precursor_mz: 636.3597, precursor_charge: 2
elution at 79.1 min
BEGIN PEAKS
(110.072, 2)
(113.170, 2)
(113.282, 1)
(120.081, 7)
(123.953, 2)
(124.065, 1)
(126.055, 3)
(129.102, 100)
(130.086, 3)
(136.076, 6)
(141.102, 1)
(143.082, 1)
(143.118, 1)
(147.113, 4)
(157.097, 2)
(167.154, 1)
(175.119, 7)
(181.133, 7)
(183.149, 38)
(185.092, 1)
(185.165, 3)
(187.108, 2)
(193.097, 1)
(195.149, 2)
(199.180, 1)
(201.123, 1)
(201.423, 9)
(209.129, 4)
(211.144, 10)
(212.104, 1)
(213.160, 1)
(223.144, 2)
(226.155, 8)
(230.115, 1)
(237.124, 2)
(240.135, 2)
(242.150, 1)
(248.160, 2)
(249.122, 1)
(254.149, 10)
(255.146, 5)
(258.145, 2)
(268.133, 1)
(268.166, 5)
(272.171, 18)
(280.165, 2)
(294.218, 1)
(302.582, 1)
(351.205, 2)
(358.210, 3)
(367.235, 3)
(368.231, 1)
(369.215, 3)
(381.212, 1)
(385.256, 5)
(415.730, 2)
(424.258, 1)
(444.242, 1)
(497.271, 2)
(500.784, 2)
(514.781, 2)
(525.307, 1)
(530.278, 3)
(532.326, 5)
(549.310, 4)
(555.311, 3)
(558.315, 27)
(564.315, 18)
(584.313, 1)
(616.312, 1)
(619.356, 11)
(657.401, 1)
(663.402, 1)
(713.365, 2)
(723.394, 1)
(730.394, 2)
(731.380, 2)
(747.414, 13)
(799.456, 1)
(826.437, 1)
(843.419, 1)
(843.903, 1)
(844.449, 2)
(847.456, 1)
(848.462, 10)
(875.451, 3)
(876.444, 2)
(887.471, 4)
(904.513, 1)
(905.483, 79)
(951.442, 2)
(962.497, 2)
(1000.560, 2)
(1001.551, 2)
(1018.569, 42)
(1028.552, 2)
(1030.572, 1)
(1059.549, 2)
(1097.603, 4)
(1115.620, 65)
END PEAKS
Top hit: [Carbamidomethyl]-VPIGTQSFIPR
Probability: 0.85
PTMs: carbamidomethylation on the N-terminus; Bonds covered: 10 of 10; Protein's organism: Tenebrio molitor; Neutral mass: 1270.705 Da; Order taken from the database: none
Assignments: 129.102 a1 | 905.483 y8 | 1115.620 y10 | 1018.569 y9 | 183.149 internal PI-CO | 558.315 y10++ | 272.171 y2 | 747.414 y6 | 619.356 y5 | 211.144 internal PI | 254.149 b2 | 848.462 y7 | 226.155 a2 | 120.081 F immonium | 175.119 y1 | 268.166 internal PIG | 255.146 y2-NH3 | 532.326 y4 | 385.256 y3 | 549.310 y10-H2O++ | 887.471 b8 | 1097.603 b10 | 367.235 b3 | 369.215 internal PIGT | 358.210 internal FIP | 730.394 y6-NH3 | 415.730 y7-H2O++ | 1001.551 y9-NH3 | 500.784 y9-H2O++ | 157.097 b1 | 497.271 internal PIGTQ | 230.115 internal TQ | 444.242 y8-H2O++ | 424.258 b4 | 525.307 b5 | 212.104 internal TQ-H2O | 368.231 y3-NH3

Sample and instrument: Species: Tenebrio molitor. Sample details: material: ovary; time: 1 days post-eclosion. The peptides come from proteins digested with trypsin. Acquisition details: instrument Q Exactive HF, fragmentation HCD.